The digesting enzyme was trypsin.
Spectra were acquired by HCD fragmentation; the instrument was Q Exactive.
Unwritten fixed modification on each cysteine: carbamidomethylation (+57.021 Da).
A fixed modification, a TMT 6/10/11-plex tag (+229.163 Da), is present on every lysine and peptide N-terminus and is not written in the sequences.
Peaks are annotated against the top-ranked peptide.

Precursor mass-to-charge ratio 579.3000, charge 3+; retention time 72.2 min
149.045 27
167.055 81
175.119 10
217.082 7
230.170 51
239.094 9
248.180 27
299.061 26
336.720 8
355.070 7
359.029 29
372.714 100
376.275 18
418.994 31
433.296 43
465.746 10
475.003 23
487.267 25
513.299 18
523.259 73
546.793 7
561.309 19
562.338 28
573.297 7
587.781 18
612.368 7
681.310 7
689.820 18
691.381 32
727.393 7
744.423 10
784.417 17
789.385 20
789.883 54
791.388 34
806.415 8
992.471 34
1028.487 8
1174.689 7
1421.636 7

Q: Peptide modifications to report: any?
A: The answer is no.

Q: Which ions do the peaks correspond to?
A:
* 376.275 = y1
* 433.296 = y2
* 562.338 = y3
* 691.381 = y4
* 806.415 = y5
* 992.471 = y7
* 744.423 = b5
* 372.714 = b5^2+
* 465.746 = b7^2+
* 523.259 = b8^2+
* 587.781 = b9^2+
* 789.385 = y5-NH3
* 513.299 = b3-NH3
* 612.368 = b4-NH3
* 727.393 = b5-NH3
* 784.417 = b6-NH3
* 1028.487 = b8-NH3
* 573.297 = precursor-H2O^3+
* 230.170 = tag ion

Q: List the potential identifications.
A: GSRVDGEDEEGK
Probability correct: 99%

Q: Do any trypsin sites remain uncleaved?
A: Cleavage was missed after R3, for a total of 1.

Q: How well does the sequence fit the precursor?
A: Compared with the calculated m/z (579.3003), the error amounts to -0.5 ppm.

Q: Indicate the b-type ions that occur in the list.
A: b5, b7, b8 and b9.